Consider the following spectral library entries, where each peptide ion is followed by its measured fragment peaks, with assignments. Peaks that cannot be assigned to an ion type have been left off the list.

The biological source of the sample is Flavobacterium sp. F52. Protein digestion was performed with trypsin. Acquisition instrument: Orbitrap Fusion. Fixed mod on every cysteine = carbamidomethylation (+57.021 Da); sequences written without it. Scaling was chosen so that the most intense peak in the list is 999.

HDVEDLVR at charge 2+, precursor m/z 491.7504
253.094 172 b2
257.162 17 y2-NH3
324.166 11 a3
334.151 35 b3-H2O
344.143 38 DVE internal
352.162 68 b3
370.243 11 y3-NH3
387.271 165 y3
457.226 20 VEDL internal
459.171 69 DVED internal
463.195 12 b4-H2O
481.204 22 b4
482.744 38 prec-H2O++
485.268 20 y4-NH3
502.296 119 y4
578.222 19 b5-H2O
596.229 111 b5
613.335 16 y5-H2O
614.313 13 y5-NH3
631.337 183 y5
709.311 97 b6
730.406 558 y6
827.422 24 y7-H2O
828.406 43 y7-NH3
845.432 999 y7
Confidence: 0.99